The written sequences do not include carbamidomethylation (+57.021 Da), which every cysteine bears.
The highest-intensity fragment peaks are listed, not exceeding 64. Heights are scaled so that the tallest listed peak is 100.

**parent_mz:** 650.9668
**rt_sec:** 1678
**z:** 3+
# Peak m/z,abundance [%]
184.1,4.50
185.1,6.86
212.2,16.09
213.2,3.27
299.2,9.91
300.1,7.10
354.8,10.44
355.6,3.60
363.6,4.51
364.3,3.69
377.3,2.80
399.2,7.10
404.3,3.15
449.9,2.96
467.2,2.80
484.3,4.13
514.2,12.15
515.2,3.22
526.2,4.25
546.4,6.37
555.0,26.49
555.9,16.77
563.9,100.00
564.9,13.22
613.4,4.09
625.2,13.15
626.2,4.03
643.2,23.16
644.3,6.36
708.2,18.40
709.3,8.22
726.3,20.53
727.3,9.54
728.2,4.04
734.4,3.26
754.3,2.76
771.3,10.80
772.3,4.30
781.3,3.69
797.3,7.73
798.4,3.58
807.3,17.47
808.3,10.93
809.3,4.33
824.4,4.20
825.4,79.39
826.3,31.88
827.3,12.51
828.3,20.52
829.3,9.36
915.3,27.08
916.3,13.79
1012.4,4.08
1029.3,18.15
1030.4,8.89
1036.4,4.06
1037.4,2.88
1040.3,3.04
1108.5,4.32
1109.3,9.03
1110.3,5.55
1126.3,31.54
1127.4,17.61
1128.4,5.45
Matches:
#1 K(+8)DNCVTVPNSGQEDVDR(+10) (prob. 0.99)
Mods: a heavy SILAC label on K1 and a heavy SILAC label on R17 | Monoisotopic mass: 1949.8868 Da | Mass error: -4.2 ppm | Backbone bonds with an ion: 12 of 16 | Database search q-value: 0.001 | From protein: Cartilage oligomeric matrix protein (COMP, A0A8D2BJ94) | Organism: Sus scrofa | Residues whose order the peaks leave open: K1-C4, V15-D16
Ions assigned: 185.1 -> y1, 399.2 -> y3, 514.2 -> y4, 643.2 -> y5, 771.3 -> y6, 828.3 -> y7, 915.3 -> y8, 1029.3 -> y9, 1126.3 -> y10, 563.9 -> y10++, 613.4 -> y11++, 526.2 -> b4, 625.2 -> b5, 726.3 -> b6, 363.6 -> b6++, 825.4 -> b7, 1036.4 -> b9, 754.3 -> y6-NH3, 1012.4 -> y9-NH3, 1108.5 -> y10-H2O, 708.2 -> b6-H2O, 807.3 -> b7-H2O, 797.3 -> a7, 644.3 -> y5 13C, 727.3 -> b6 13C, 772.3 -> y6 13C, 829.3 -> y7 13C, 916.3 -> y8 13C, 1030.4 -> y9 13C, 1037.4 -> b9 13C, 1127.4 -> y10 13C

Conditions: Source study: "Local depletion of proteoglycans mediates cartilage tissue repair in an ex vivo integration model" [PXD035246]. The sample was obtained from Sus scrofa domesticus. Digestion was done with trypsin. Precursors were fragmented using HCD; instrument: Orbitrap Fusion Lumos. Expect fragment mass errors of up to 0.5 m/z.